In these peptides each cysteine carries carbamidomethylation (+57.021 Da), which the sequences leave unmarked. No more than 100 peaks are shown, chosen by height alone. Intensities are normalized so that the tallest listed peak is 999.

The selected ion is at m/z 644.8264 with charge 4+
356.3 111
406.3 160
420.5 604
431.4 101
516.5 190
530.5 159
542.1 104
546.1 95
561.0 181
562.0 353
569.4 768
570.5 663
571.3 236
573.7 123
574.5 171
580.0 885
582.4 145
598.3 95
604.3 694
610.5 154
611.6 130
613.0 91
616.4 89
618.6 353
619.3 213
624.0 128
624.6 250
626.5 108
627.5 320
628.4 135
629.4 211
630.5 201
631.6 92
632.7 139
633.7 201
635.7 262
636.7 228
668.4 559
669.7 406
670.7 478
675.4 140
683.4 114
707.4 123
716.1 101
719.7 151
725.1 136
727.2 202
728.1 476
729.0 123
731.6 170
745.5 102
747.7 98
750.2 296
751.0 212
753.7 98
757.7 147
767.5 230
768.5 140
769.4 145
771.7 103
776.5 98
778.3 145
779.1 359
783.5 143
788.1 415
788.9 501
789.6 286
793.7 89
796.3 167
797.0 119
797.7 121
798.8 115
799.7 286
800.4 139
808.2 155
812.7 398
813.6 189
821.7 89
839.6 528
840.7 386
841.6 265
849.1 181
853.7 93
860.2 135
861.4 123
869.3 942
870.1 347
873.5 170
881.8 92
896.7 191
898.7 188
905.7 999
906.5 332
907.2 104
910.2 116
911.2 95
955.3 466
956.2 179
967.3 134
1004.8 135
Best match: VINAPIFHVNADYPEEVVYVCK, 99%
Calculated monoisotopic mass: 2575.2781 Da
Explained intensity: 20%
Residues whose order the peaks leave open: V1-I2, N3-Y13, V20-K22
Fragment annotation: 406.3 -> y(3); 569.4 -> y(4); 668.4 -> y(5); 767.5 -> y(6); 562.0 -> y(9)^2+; 788.9 -> y(20)^3+; 728.1 -> b(13)^2+; 776.5 -> b(14)^2+; 905.7 -> b(16)^2+; 955.3 -> b(17)^2+; 1004.8 -> b(18)^2+; 768.5 -> y(6) M+1

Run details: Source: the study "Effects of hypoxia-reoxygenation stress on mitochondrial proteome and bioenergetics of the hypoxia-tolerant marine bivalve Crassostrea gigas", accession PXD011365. Sample organism: Magallana gigas. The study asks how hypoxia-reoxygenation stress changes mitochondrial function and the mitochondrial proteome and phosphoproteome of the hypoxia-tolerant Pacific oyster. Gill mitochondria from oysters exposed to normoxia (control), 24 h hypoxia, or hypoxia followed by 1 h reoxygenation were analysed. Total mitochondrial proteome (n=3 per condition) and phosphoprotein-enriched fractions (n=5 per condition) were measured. Conditions of this sample: material: gill mitochondria; extract: phosphoprotein-enriched mitochondrial proteins. Digest: trypsin. Acquired with CID fragmentation. The fragment scans are low resolution (about ±0.5 m/z).